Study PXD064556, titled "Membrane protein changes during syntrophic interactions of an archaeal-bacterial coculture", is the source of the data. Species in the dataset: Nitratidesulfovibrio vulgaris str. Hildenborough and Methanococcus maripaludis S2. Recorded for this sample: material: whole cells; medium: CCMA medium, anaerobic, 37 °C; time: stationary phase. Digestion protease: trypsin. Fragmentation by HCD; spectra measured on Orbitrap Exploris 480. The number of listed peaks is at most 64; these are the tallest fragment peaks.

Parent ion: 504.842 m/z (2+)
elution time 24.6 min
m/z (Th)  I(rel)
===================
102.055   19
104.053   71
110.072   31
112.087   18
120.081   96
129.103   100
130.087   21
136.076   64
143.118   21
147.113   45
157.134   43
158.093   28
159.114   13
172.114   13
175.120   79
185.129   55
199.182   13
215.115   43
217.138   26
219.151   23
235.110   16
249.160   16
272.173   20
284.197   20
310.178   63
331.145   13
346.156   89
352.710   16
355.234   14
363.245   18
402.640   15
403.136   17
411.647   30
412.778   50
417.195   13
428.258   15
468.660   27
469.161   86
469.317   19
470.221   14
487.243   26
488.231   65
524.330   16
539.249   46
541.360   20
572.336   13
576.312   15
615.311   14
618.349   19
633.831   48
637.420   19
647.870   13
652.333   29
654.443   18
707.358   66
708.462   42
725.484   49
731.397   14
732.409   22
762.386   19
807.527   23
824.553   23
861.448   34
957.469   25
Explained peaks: imm R-NH3 112.087 | a2 157.134 | y1-NH3 158.093 | y1 175.120 | b2 185.129 | y2 272.173 | b3 284.197 | b4 355.234 | y6(2+) 363.245 | y7(2+) 412.778 | y8(2+) 469.317 | y4-NH3 524.330 | y4 541.360 | y5-NH3 637.420 | y5 654.443 | y6-NH3 708.462 | y6 725.484 | y7-NH3 807.527 | y7 824.553
Candidates: {"ALVALLRPR": "99%"}
Mods: none | Monoisotopic mass: 1007.6604 Da | Source protein: Thiamine-phosphate synthase (thiE-2, Q729I8) | Protein's organism: Nitratidesulfovibrio vulgaris | Residues the ladder does not order: L6-R7
Another precursor seems to contribute: VFDRTLELGGDYK (3+, m/z 504.93): y1 147.113 | y2 310.178 | y5 539.249 | y6 652.333 | b6 732.409 | b7 861.448